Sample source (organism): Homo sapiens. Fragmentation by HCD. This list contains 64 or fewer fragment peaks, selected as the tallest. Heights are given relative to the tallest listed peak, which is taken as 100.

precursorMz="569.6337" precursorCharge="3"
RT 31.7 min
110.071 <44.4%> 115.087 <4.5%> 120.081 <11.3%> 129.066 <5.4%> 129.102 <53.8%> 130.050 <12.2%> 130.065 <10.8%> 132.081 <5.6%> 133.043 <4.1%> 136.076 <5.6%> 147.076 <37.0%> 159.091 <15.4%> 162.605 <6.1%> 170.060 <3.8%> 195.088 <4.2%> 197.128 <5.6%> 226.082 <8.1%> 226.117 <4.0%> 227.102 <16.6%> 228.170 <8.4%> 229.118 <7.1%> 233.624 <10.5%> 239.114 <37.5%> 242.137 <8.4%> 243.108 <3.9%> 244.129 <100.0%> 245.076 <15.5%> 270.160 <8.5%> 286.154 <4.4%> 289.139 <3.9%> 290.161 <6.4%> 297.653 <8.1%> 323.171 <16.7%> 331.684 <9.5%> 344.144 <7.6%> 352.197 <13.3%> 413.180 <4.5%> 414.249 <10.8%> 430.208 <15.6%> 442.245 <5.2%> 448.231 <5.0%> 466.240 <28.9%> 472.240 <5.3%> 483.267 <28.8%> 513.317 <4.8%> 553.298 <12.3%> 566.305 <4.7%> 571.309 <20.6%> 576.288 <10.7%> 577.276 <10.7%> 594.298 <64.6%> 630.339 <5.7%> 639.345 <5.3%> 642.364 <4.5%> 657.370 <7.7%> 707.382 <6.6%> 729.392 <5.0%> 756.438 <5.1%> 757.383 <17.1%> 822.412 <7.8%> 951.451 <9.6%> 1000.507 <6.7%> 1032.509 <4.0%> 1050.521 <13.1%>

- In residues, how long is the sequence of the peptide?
  14 amino acid residues.

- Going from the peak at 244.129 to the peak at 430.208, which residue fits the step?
  Gap of 186.079 observed, consistent with residue mass 186.079 for tryptophan (W).

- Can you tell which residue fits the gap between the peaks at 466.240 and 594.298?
  A difference of 128.058 is observed; it matches glutamine (Q), residue mass 128.059.

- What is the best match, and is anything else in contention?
  HTLNQIDEVKVWPQ
Posterior probability: 99%
Alternative assignments: -

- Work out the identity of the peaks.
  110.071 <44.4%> [Imm-H] 115.087 <4.5%> [?] 120.081 <11.3%> [?] 129.066 <5.4%> [y1-18] 129.102 <53.8%> [?] 130.050 <12.2%> [y1-17] 130.065 <10.8%> [?] 132.081 <5.6%> [?] 133.043 <4.1%> [?] 136.076 <5.6%> [?] 147.076 <37.0%> [y1] 159.091 <15.4%> [Imm-W] 162.605 <6.1%> [?] 170.060 <3.8%> [?] 195.088 <4.2%> [?] 197.128 <5.6%> [?] 226.082 <8.1%> [?] 226.117 <4.0%> [y2-18] 227.102 <16.6%> [y2-17] 228.170 <8.4%> [int VK] 229.118 <7.1%> [int ID] 233.624 <10.5%> [b4^2] 239.114 <37.5%> [b2] 242.137 <8.4%> [?] 243.108 <3.9%> [int NQ] 244.129 <100.0%> [y2] 245.076 <15.5%> [int DE] 270.160 <8.5%> [?] 286.154 <4.4%> [int VW] 289.139 <3.9%> [b5-17^2] 290.161 <6.4%> [?] 297.653 <8.1%> [b5^2] 323.171 <16.7%> [?] 331.684 <9.5%> [?] 344.144 <7.6%> [int DEV] 352.197 <13.3%> [b3] 413.180 <4.5%> [y3-17] 414.249 <10.8%> [int KVW] 430.208 <15.6%> [y3] 442.245 <5.2%> [?] 448.231 <5.0%> [b4-18] 466.240 <28.9%> [b4] 472.240 <5.3%> [int DEVK] 483.267 <28.8%> [?] 513.317 <4.8%> [int VKVW] 553.298 <12.3%> [?] 566.305 <4.7%> [a5] 571.309 <20.6%> [?] 576.288 <10.7%> [b5-18] 577.276 <10.7%> [b5-17] 594.298 <64.6%> [b5] 630.339 <5.7%> [b11-18^2] 639.345 <5.3%> [b11^2] 642.364 <4.5%> [?] 657.370 <7.7%> [y5] 707.382 <6.6%> [b6] 729.392 <5.0%> [?] 756.438 <5.1%> [y6] 757.383 <17.1%> [?] 822.412 <7.8%> [b7] 951.451 <9.6%> [b8] 1000.507 <6.7%> [y8] 1032.509 <4.0%> [b9-18] 1050.521 <13.1%> [b9]

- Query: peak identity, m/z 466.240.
  The peak at m/z 466.240 is assigned to b4, which represents the first 4 residues (HTLN), charge 1+.

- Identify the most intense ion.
  Ion y2 is the peak at m/z 244.129: the last 2 residues (PQ), charge 1+.

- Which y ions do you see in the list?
  y1, y2, y3, y5, y6 and y8.

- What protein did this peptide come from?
  Alpha-2-HS-glycoprotein (AHSG, P02765), residues 58 to 71.